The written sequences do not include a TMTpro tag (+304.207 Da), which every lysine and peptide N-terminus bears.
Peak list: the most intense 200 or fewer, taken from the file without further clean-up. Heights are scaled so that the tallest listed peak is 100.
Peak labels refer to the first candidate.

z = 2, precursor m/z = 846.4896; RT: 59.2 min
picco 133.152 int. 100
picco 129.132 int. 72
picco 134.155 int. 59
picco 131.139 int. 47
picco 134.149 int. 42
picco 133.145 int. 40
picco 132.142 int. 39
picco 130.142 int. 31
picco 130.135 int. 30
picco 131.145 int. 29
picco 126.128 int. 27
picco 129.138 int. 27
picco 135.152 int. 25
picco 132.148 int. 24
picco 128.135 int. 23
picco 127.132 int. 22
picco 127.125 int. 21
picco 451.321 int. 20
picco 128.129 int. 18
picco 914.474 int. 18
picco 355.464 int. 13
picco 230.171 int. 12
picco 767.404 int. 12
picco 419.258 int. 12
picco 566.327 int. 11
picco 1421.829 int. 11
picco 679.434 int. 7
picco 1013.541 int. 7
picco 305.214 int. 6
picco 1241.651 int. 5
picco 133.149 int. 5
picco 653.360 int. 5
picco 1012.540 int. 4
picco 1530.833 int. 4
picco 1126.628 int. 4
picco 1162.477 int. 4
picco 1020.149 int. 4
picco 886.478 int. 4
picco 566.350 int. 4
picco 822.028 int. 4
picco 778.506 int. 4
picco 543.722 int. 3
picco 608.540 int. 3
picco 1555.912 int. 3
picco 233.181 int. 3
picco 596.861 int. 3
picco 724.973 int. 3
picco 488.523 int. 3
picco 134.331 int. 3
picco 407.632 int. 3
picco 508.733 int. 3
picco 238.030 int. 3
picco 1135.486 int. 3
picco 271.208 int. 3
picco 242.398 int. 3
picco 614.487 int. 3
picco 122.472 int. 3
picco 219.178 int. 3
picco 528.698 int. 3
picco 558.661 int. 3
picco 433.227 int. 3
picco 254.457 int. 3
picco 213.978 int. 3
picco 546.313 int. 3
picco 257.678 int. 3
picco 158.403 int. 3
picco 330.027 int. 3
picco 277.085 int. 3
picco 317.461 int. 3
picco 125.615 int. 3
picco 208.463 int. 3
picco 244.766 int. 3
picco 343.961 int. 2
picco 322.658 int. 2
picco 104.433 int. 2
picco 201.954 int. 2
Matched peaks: y1 +K at 451.321; y2 +D at 566.350; y3 +L at 679.434; y4 +V at 778.506; b1 +N at 419.258; b2 +F at 566.327; b3 +S at 653.360; b4 +N at 767.404; b5 +F at 914.474; b6 +V at 1013.541; b7 +L at 1126.628; b8 +D at 1241.651; a5 at 886.478; intact tag at 305.214; reporter at 126.128; reporter at 127.125; reporter at 127.132; reporter at 128.129; reporter at 128.135; reporter at 129.132; reporter at 129.138; reporter at 130.135; reporter at 130.142; reporter at 131.139; reporter at 131.145; reporter at 132.142; reporter at 132.148; reporter at 133.145; reporter at 133.149; reporter at 133.152; reporter at 134.149; reporter at 134.155; reporter at 135.152
Candidate: NFSNFVLDK (firm, 99%)
Mass error: +6.3 ppm
Backbone bonds with an ion: 8 of 8
From protein: Cytochrome P450 1B1 (Cyp1b1, Q64429)
Position in protein: 267-275
Protein's organism: Mus musculus
Precursor neutral mass: 1690.965 Da
Residues the ladder does not order: none

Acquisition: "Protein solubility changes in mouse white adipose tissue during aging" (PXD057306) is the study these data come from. The sample is from Mus musculus. Sample conditions: run type: fraction series; material: white adipose tissue; fraction: basic pH reverse phase fraction 40. Protease: trypsin. Instrument: Q Exactive HF (fragmentation by HCD).